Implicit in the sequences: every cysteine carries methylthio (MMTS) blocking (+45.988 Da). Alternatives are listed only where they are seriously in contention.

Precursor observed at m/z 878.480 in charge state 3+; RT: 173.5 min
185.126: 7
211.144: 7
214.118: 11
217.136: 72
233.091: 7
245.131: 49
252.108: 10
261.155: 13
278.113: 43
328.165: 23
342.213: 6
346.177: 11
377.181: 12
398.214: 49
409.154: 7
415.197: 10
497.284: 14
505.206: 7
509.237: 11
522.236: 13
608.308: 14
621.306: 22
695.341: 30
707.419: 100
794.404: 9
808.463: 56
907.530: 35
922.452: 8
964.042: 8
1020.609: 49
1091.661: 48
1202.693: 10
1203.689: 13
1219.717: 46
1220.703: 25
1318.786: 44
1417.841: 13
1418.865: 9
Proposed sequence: LMYNVSPFTYVVQALVTPLVHNK
How sure: almost certain
Modifications: none
Protein: ATP-dependent permease PDR12 (PDR12, Q02785)
Location: 1353-1375
Assigned peaks:
185.126: 7 "internal AL"
211.144: 7 "internal PL"
214.118: 11 "internal NV"
217.136: 72 "a2"
233.091: 7 "?"
245.131: 49 "b2"
252.108: 10 "internal HN"
261.155: 13 "y2"
278.113: 43 "internal YN"
328.165: 23 "internal PFT-H2O"
342.213: 6 "?"
346.177: 11 "internal PFT"
377.181: 12 "internal YNV"
398.214: 49 "y3"
409.154: 7 "internal MYN"
415.197: 10 "?"
497.284: 14 "y4"
505.206: 7 "b4-NH3"
509.237: 11 "internal PFTY"
522.236: 13 "b4"
608.308: 14 "internal PFTYV"
621.306: 22 "b5"
695.341: 30 "?"
707.419: 100 "y6"
794.404: 9 "?"
808.463: 56 "y7"
907.530: 35 "y8"
922.452: 8 "?"
964.042: 8 "?"
1020.609: 49 "y9"
1091.661: 48 "y10"
1202.693: 10 "y11-NH3"
1203.689: 13 "y11-NH3 13C"
1219.717: 46 "y11"
1220.703: 25 "?"
1318.786: 44 "y12"
1417.841: 13 "y13"
1418.865: 9 "?"

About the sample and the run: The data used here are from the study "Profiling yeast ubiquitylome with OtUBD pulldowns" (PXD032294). The sample is from Saccharomyces cerevisiae. Experimental condition: material: whole cell lysate, affinity pulldown eluate; medium: YPD; time: mid-exponential phase. Protease: trypsin. Data were collected on Q Exactive.